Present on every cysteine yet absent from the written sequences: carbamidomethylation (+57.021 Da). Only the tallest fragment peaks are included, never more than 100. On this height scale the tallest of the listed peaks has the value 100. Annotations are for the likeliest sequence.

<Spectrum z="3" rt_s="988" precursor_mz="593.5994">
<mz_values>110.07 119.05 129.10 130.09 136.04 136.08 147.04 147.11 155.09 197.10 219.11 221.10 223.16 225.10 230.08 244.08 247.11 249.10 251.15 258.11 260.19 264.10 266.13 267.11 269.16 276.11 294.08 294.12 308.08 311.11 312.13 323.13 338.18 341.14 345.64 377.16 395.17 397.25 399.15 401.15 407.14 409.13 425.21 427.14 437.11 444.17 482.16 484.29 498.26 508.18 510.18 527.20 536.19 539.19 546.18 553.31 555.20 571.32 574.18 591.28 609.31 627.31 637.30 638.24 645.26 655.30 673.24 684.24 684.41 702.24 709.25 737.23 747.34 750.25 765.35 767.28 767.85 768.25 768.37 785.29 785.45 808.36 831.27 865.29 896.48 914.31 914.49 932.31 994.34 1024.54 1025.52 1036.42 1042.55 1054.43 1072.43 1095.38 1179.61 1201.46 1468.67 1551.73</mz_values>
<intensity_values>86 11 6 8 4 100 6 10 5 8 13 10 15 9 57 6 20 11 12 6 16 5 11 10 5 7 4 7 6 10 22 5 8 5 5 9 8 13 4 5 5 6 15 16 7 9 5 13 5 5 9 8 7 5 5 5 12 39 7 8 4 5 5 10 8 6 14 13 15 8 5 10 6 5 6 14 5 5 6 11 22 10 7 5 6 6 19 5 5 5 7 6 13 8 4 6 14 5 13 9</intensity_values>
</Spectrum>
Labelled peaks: 110.07 (Imm-H); 129.10 (y1-H2O+); 130.09 (y1-NH3+); 136.08 (Imm-Y); 147.11 (y1+); 225.10 (internal SH); 247.11 (b2-CH4SO+); 249.10 (internal EH-H2O); 251.15 (internal HL); 258.11 (internal QE); 260.19 (y2+); 266.13 (internal HQ); 267.11 (internal EH); 294.12 (internal SSH-H2O); 311.11 (b2+); 312.13 (internal SSH); 338.18 (internal SHL); 397.25 (y3+); 407.14 (b3-CH4SO+); 409.13 (internal CEH-H2O); 425.21 (internal ISSH); 427.14 (internal CEH); 437.11 (internal M[+15.9949]CE); 484.29 (y4+); 539.19 (b8-H2O++); 553.31 (y5-H2O+); 571.32 (y5+); 673.24 (b5-CH4SO+); 684.41 (y6+); 737.23 (b5+); 785.45 (y7+); 808.36 (y13++); 865.29 (b6+); 896.48 (y8-H2O+); 914.49 (y8+); 994.34 (b7+); 1024.54 (y9-H2O+); 1025.52 (y9-NH3+); 1042.55 (y9+); 1095.38 (b8+); 1179.61 (y10+); 1468.67 (y12+); 1551.73 (y13-CH4SO+)
Leading candidate: YM[+15.9949]CEHQETISSHLK - 0.99
Mods: oxidation on M2
Chemical formula: C74H115N21O26S2
Bonds covered: 12 of 13
Protein: Albumin (ALB, P49065)
Residues: 287-300
Measured neutral mass: 1777.776 Da
Order taken from the database: C3-E4

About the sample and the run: Organism: Oryctolagus cuniculus. Sample conditions: strain: paternal line R; material: seminal plasma; extract: 1D SDS-PAGE gel slices, in-gel trypsin digest. Proteins were cut into peptides with trypsin. Acquisition instrument: TripleTOF 5600.